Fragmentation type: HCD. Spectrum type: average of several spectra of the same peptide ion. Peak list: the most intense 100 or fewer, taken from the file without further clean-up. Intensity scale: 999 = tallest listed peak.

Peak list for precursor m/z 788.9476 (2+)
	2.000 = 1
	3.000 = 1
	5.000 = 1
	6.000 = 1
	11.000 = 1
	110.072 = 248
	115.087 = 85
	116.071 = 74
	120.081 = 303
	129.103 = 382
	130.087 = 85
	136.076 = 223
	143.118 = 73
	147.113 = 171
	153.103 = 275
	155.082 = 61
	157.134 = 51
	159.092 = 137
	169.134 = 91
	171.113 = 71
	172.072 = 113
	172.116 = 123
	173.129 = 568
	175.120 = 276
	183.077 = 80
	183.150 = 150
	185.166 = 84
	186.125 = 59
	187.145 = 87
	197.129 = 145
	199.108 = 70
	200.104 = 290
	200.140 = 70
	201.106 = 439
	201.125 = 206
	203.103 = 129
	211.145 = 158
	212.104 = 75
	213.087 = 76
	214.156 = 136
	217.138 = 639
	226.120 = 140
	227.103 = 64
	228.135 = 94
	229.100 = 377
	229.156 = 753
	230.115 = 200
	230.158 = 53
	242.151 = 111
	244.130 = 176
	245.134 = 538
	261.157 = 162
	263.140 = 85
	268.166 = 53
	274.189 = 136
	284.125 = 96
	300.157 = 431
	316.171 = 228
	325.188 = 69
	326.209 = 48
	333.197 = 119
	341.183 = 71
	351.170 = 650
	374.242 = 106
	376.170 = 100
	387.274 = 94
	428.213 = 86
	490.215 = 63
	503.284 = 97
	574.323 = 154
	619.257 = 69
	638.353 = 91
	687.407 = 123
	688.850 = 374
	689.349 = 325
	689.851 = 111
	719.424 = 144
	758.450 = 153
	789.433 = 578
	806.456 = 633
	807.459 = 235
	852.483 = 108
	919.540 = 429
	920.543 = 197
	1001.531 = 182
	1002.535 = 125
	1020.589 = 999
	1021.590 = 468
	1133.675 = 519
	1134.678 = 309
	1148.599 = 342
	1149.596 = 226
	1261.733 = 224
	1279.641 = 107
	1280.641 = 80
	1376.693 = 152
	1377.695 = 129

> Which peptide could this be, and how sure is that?
MLAQLTISNFAIVR
Confidence: 0.99

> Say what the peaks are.
ion	m/z
y1+	175.120
y2+	274.189
y3+	387.274
y6+	719.424
y7+	806.456
y8+	919.540
y9+	1020.589
y10+	1133.675
y11+	1261.733
b2+	245.134
b3+	316.171
a2+	217.138
Imm-F	120.081
y7+ iso1	807.459
y8+ iso1	920.543
y9+ iso1	1021.590
y10+ iso1	1134.678

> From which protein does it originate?
DNA repair protein RecN (recN, P05824), residues 1 to 14.